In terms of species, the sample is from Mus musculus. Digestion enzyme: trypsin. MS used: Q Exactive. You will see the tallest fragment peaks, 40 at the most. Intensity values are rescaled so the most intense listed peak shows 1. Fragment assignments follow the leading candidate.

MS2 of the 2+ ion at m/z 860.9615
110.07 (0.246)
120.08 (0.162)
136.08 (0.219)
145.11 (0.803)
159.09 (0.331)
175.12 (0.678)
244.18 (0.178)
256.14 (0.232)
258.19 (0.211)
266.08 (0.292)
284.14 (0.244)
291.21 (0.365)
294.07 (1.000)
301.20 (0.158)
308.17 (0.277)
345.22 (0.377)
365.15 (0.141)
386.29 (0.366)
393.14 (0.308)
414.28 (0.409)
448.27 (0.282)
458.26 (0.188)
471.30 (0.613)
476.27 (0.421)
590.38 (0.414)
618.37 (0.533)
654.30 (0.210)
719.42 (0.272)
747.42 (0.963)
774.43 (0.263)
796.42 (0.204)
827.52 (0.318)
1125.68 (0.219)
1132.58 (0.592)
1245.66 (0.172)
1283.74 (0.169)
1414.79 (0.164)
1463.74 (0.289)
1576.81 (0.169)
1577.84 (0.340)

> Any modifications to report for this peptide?
Yes. The peptide carries the following: an iTRAQ 4-plex tag on the N-terminus.

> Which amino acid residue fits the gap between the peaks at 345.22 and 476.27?
The gap comes to 131.05. The residue that fits is methionine (M), residue mass 131.04.

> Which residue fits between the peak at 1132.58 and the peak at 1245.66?
Measured gap 113.08 versus residue mass 113.08: a match to leucine or isoleucine (L/I).

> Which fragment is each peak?
m/z 145.11: cleaved tag
m/z 175.12: y1
m/z 258.19: b1
m/z 345.22: b2
m/z 448.27: a3
m/z 458.26: b3-H2O
m/z 476.27: b3
m/z 719.42: a6
m/z 747.42: b6
m/z 774.43: y7
m/z 1132.58: y11
m/z 1245.66: y12
m/z 1463.74: y14

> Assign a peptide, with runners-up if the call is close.
[iTRAQ4plex]-ISMIGTAEAMNLGIR [0.99]

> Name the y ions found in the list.
y1, y7, y11, y12 and y14.

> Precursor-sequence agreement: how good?
The calculated value is m/z 860.9639, and the resulting error is -2.8 ppm.

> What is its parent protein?
3-hydroxyisobutyrate dehydrogenase, mitochondrial (Hibadh, Q99L13), residues 217 to 231.